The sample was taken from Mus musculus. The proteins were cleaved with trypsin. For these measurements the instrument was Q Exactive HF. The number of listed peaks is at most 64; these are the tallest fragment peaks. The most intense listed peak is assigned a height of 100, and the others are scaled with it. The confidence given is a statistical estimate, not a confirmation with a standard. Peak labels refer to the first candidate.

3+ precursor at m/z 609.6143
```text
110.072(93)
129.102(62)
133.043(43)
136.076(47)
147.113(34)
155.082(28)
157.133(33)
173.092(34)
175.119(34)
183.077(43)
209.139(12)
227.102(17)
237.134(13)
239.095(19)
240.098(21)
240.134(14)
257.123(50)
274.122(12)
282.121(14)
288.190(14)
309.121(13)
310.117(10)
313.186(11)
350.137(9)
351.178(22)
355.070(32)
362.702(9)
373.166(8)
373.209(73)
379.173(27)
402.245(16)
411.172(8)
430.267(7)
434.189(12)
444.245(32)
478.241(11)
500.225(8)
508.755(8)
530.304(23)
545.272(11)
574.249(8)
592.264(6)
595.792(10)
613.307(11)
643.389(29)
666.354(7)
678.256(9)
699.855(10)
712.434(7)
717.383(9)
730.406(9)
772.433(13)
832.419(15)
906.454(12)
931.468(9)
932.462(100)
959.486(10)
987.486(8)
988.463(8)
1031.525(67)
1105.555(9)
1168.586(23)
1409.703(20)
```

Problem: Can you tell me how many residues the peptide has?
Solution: The peptide is 17 residues long.

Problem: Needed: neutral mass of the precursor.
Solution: The neutral mass is 1825.821 Da, from (m/z − 1.00728) × 3.

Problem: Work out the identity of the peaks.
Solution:
  175.119 y1
  402.245 y4
  530.304 y5
  643.389 y6
  772.433 y7
  932.462 y8
  1031.525 y9
  1168.586 y10
  613.307 y11^2
  1409.703 y13
  183.077 b2-H2O
  240.098 b3-H2O
  173.092 a2
  257.123 internal QAG
  282.121 internal SGH
  313.186 internal IQA
  379.173 internal PSGH
  478.241 internal PSGHV
  110.072 imm(H)
  133.043 imm(C(cam))

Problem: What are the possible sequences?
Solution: EAGC[Carbamidomethyl]PSGHVC[Carbamidomethyl]EIQAGVR
Match confidence: 0.99
Could also be: -

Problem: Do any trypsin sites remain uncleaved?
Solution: Zero missed sites.

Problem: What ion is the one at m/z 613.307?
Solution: m/z 613.307 is y11^2: the last 11 residues (GHVCEIQAGVR), charge 2+.

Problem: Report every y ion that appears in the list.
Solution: y1, y4, y5, y6, y7, y8, y9, y10, y11 and y13.